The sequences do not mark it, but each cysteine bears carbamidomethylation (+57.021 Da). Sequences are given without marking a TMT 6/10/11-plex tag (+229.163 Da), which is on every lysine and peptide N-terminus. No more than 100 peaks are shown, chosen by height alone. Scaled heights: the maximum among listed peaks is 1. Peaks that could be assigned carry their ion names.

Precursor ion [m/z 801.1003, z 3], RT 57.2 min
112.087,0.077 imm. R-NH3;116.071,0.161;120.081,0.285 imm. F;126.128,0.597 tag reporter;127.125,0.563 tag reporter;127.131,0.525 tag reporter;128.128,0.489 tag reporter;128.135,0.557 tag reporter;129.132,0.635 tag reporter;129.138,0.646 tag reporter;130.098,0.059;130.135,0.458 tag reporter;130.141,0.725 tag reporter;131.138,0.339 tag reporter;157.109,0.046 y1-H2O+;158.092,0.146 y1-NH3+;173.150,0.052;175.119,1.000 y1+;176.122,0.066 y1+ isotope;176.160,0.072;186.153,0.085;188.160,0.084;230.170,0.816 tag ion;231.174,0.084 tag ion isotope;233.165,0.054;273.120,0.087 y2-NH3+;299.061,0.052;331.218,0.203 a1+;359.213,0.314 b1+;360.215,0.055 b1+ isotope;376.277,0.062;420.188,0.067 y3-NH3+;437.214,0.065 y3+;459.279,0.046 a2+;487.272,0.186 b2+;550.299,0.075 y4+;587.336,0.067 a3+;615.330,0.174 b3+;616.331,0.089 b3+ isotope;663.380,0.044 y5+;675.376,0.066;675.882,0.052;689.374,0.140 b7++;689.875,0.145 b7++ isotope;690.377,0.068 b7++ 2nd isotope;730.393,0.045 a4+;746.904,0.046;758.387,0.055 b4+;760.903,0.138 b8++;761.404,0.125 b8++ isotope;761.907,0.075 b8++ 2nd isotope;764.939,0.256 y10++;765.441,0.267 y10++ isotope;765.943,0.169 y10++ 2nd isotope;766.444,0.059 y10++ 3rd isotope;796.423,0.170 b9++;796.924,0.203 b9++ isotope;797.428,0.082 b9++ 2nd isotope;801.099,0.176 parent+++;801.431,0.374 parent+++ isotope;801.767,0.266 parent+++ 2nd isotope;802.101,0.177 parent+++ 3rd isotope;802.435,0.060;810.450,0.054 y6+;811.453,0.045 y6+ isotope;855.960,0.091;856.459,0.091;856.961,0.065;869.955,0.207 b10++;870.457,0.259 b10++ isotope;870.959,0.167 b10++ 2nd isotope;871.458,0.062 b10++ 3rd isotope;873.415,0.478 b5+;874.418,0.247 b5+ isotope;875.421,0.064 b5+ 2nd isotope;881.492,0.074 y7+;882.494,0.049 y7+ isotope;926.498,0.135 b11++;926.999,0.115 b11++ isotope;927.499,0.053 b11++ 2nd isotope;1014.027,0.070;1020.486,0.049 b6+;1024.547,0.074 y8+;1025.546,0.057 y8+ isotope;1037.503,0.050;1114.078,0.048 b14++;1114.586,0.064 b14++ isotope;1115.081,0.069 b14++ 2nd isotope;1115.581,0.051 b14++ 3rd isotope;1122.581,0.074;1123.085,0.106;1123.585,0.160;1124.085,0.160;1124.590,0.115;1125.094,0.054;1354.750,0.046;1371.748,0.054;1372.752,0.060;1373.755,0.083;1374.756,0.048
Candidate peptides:
1. EQQE[+14.0157]DFKE[+14.0157]AFLLFDR (90%)
Modifications: methylation on E4 and methylation on E8
Order not fixed by the main ion series: F13-D14

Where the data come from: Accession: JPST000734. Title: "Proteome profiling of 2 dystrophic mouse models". Sample from Mus musculus. Recorded for this sample: strain: C57BL/6 background; material: tibialis anterior muscle; health: mixed: healthy and Duchenne muscular dystrophy models; multiplexed genotypes: wild type, mdx, mdx52 (3 mice each); fraction: IEF fraction 47. Proteolytic enzyme: trypsin. The fragmentation method was HCD, and the measurements were made on Q Exactive.